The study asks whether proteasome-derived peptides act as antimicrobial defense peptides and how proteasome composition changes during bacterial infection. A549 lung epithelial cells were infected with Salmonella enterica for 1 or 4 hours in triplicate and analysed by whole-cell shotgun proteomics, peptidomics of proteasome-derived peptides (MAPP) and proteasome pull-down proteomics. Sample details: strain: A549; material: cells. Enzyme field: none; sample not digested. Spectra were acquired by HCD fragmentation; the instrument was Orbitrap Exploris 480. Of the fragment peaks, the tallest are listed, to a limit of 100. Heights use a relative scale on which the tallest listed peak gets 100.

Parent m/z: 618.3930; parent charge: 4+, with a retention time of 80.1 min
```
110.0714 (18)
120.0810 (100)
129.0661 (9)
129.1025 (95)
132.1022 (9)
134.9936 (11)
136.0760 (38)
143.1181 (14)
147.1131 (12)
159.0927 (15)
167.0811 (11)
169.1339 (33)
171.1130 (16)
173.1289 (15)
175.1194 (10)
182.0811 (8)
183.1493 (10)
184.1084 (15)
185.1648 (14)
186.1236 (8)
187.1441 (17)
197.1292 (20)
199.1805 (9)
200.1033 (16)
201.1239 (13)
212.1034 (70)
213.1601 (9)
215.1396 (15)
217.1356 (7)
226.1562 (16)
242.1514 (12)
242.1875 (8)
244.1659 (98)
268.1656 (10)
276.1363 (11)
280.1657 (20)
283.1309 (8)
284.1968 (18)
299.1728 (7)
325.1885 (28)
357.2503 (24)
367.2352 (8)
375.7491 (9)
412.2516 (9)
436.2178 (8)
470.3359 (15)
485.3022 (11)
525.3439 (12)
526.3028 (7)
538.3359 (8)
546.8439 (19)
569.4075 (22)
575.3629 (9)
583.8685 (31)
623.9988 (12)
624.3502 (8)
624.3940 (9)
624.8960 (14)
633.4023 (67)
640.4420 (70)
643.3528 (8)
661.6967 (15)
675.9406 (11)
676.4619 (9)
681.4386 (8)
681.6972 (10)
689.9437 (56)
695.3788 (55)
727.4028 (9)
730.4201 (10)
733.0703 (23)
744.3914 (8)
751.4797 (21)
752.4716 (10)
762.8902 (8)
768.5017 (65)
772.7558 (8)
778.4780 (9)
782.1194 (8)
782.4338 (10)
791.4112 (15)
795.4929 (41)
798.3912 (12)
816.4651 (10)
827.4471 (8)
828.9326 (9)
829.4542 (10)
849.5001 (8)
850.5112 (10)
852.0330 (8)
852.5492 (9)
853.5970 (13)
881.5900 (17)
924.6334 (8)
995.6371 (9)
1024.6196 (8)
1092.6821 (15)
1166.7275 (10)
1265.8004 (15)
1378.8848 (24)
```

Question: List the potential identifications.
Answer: KLLGKVTIAQGGVLPNIQAVLLPK - 99%

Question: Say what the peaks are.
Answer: y1-18 = 129.1025, internal-LG-28 = 143.1181, y1 = 147.1131, b3-18^2+ = 169.1339, internal-LG = 171.1130, internal-VT-28 = 173.1289, internal-PN-28 = 184.1084, internal-VL-28 = 185.1648, internal-GK = 186.1236, internal-TI-28 = 187.1441, internal-TI-18 = 197.1292, internal-AQ = 200.1033, internal-VT = 201.1239, internal-PN = 212.1034, internal-VL = 213.1601, internal-TI = 215.1396, y2-18 = 226.1562, internal-IQ = 242.1514, b2 = 242.1875, y2 = 244.1659, internal-LLG = 284.1968, internal-QAV = 299.1728, internal-LPN = 325.1885, y3 = 357.2503, internal-GVLP = 367.2352, y4 = 470.3359, y10-17^2+ = 538.3359, y10^2+ = 546.8439, y5 = 569.4075, b12-17^2+ = 575.3629, b12^2+ = 583.8685, b13-18^2+ = 624.3940, b13-17^2+ = 624.8960, b13^2+ = 633.4023, y6 = 640.4420, y13^2+ = 681.4386, b14^2+ = 689.9437, y7-17 = 751.4797, y7 = 768.5017, b16^2+ = 795.4929, b17^2+ = 852.0330, b8 = 853.5970, y8 = 881.5900, b9 = 924.6334, y9 = 995.6371, y10 = 1092.6821, b12 = 1166.7275, b13 = 1265.8004, b14 = 1378.8848

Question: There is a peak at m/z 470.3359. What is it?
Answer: Identity of m/z 470.3359: y4 - the last 4 residues (LLPK), charge 1+.

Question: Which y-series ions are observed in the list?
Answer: y1, y2, y3, y4, y5, y6, y7, y8, y9, y10 and y13.